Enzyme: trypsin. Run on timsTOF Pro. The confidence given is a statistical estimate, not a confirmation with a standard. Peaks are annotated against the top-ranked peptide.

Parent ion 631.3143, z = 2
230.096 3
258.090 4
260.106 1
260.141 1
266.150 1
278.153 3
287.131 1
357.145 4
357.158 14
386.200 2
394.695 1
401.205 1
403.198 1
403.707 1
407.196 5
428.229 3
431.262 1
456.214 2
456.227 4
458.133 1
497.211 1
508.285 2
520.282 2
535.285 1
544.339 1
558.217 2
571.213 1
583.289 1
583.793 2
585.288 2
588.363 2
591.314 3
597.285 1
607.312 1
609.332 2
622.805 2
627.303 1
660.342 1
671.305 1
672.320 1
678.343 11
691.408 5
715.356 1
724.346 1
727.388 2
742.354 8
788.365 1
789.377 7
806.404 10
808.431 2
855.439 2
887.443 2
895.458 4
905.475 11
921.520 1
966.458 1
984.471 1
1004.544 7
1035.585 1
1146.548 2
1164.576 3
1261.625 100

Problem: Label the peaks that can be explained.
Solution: y2 = 278.15; y3 = 407.20; y4 = 520.28; y5 = 591.31; y6 = 678.34; y7 = 806.40; y7^2+ = 403.71; y8 = 905.48; y9 = 1004.54; y10 = 1164.58; b2 = 258.09; b3 = 357.16; b4 = 456.23; b7 = 742.35; b8 = 855.44; b9 = 984.47; y2-H2O = 260.14; y6-H2O = 660.34; y7-NH3 = 789.38; b7-H2O = 724.35; b9-H2O = 966.46; a2 = 230.10; a4 = 428.23; parent-NH3^2+ = 622.81; parent = 1261.63; internal C(cam)V = 260.11; internal VQSA = 386.20; internal SAIE = 401.21

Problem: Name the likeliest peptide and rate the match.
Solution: PC(cam)VVQSAIEMK
Confidence in the match: confident, 99%
Alternative assignments: none

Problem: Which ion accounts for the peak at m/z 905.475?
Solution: The ion y8 accounts for m/z 905.475: the last 8 residues (VQSAIEMK), charge 1+.

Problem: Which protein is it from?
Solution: Uridylate kinase (pyrH, B2UKM0), residues 102 to 112.

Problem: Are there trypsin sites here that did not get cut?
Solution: None were missed.